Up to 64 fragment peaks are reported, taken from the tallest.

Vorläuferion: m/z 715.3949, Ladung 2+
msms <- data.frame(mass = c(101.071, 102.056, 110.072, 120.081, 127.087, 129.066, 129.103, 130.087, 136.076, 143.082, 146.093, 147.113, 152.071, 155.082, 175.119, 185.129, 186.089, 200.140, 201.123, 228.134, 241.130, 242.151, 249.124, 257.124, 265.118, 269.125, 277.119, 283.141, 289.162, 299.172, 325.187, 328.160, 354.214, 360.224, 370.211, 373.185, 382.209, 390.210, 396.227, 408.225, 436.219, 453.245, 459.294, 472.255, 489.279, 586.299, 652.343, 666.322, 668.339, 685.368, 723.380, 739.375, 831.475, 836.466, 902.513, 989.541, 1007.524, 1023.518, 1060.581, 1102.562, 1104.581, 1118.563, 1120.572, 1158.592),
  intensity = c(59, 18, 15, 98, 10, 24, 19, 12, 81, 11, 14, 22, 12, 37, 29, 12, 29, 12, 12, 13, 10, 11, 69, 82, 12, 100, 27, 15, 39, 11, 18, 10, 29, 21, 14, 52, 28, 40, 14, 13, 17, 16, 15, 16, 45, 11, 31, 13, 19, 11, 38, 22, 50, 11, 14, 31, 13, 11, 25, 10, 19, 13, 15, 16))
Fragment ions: 101.071: a2+, 120.081: imm F, 129.066: b2+, 129.103: y1-H2O+, 130.087: y1-NH3+, 147.113: y1+, 257.124: b3+, 299.172: GQL internal, 360.224: y3+, 370.211: b4+, 373.185: PFQ internal, 459.294: y4+, 472.255: PFQV internal, 586.299: PFQVN internal, 685.368: PFQVNV internal, 831.475: y7+, 902.513: y8+, 989.541: y9+, 1060.581: y10+
Likeliest peptide: AGQLASAPFQVNVK
Match probability: 0.99
Molecular formula: C64H104N18O19; Calculated mass: 1428.7725 Da; Precursor error: +1.9 ppm; Backbone bonds with an ion: 9 of 13; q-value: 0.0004; From protein: Dystroglycan 1 (dgn-1, Q22629); Order taken from the database: A1-G2, P8-Q10, N12-V13

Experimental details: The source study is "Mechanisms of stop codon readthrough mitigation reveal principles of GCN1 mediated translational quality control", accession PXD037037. Species in the dataset: Caenorhabditis elegans and Homo sapiens. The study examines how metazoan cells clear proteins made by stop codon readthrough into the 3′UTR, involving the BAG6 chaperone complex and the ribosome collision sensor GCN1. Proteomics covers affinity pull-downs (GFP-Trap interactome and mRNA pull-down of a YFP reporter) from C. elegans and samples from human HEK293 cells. The proteins had been digested by trypsin. MS instrument: Q Exactive HF | fragmentation: HCD.